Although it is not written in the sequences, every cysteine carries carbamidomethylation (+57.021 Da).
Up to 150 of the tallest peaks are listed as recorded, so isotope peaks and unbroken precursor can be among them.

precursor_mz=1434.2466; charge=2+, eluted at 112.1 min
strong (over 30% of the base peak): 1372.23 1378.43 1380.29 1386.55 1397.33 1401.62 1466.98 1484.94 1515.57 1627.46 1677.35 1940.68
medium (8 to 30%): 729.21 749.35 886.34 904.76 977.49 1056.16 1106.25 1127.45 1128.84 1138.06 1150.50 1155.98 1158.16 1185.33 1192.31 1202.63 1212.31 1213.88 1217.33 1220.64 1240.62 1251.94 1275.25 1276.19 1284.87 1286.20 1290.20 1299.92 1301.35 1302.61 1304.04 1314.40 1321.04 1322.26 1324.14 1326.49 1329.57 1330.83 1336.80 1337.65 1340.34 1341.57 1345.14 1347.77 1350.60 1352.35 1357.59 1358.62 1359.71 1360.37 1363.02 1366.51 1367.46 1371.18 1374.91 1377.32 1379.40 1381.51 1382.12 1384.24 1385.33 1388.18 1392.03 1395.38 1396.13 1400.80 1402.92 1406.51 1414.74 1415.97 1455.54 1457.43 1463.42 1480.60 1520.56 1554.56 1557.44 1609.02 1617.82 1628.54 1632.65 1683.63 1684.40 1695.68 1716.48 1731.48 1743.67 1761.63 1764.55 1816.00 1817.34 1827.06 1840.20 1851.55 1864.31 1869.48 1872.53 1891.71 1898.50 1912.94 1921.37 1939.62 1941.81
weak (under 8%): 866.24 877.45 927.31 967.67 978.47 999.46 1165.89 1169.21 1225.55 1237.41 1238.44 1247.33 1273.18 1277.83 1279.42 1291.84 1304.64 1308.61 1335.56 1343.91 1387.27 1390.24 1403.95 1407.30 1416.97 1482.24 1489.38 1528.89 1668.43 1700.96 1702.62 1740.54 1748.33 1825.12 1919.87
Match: LQPNLYVVAELFTGSEELDNIFVTR, very likely
Modifications: none | Chemical formula: C131H203N31O41 | Intensity explained: 13% | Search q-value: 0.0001 | Order not shown by the fragments: L1-Y6, A9-E10, T13-G14, L18-D19, N20-R25
Fragment annotation:
729.21 b6
749.35 y6
927.31 b8
977.49 y8
978.47 y8 13C
1106.25 y9
1127.45 b10
1240.62 b11
1322.26 y11
1480.60 y13
1627.46 y14
1628.54 y14 13C
1632.65 b15
1740.54 y15
1743.67 b16-H2O
1761.63 b16
1940.68 y17
1941.81 y17 13C

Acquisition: The protease here was trypsin. Which fragmentation method? CID. Fragments were measured at unit resolution, so match them within 0.5 m/z.